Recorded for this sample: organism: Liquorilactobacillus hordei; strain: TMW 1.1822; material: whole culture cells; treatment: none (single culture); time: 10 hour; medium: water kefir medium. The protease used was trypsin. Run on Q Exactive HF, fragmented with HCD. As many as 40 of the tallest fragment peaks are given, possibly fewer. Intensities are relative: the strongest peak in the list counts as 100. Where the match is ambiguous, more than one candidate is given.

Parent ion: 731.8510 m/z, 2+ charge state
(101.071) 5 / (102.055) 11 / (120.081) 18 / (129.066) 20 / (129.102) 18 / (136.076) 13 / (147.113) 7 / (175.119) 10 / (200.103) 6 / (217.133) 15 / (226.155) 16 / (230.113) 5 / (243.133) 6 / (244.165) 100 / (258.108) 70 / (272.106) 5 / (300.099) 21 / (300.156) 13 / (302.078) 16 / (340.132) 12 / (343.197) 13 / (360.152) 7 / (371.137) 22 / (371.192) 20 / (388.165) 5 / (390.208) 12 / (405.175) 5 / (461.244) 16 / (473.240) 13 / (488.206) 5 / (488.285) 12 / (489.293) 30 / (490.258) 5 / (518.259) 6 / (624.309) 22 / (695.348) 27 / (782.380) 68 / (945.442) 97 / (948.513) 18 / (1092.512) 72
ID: AGELFYSAYASGAR
Match confidence: near certain
Mods: none
Elemental formula: C66H95N17O21
Calculated monoisotopic mass: 1461.6888 Da
Mass error: -1.0 ppm
Bonds covered: 10 of 13
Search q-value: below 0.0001
Protein match: Glucosamine-6-phosphate deaminase (nagB, A0A3S6QMI4)
Organism: Liquorilactobacillus hordei
Neutral mass: 1461.687 Da
Ion assignments:
- a2, 101.071
- Imm-E, 102.055
- Imm-F, 120.081
- b2, 129.066
- Imm-Y, 136.076
- y1, 175.119
- a3, 230.113
- internal-EL, 243.133
- b3, 258.108
- internal-GEL, 300.156
- a4, 343.197
- b4, 371.192
- y4, 390.208
- y5, 461.244
- b5, 518.259
- y6, 624.309
- y7, 695.348
- y8, 782.380
- y9, 945.442
- y10, 1092.512